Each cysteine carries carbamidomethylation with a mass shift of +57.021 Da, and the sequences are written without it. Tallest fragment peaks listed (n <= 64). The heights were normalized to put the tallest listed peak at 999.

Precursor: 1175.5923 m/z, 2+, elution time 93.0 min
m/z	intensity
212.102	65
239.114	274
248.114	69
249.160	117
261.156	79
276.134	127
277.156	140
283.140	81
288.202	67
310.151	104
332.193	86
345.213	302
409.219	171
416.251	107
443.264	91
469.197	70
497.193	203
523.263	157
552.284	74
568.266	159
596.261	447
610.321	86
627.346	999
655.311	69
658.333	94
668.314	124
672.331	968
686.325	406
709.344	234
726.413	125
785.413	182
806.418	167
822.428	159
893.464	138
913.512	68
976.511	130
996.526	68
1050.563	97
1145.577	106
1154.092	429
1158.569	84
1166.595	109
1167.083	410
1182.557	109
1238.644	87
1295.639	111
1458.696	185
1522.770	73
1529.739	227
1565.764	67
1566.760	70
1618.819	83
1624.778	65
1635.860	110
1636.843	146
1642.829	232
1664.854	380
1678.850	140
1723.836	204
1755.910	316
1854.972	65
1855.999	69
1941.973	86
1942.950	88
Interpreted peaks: 345.213: y3+ +PTK, 416.251: y4+ +A, 627.346: y6+ +PN, 726.413: y7+ +V, 976.511: y9+ +SY, 1238.644: y11+ +YV, 1664.854: y15+, 1941.973: y17+ +NY, 239.114: b2+ +HT, 310.151: b3+ +A, 409.219: b4+ +V, 523.263: b5+ +N, 686.325: b6+ +Y, 1624.778: b14+, 1723.836: b15+ +V, 610.321: y6-NH3+, 668.314: b6-H2O+, 658.333: a6+, 1166.595: precursor-H2O++, 1167.083: precursor-NH3++, 283.140: int. PNA
First choice: HTAVNYPLTDYVSYVPNAPTK
Est. probability: 99%
Modified residues: none
Elemental formula: C108H160N26O33
Calculated mass: 2349.1641 Da
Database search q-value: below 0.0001
Taxon: Nematostella vectensis
Order not shown by the fragments: H1-T2, P7-D10, Y11-V12, S13-Y14, P16-N17, P19-K21

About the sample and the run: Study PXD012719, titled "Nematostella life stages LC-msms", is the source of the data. Sample origin: Nematostella vectensis. Protease: trypsin. MS/MS on Q Exactive, fragmentation by HCD.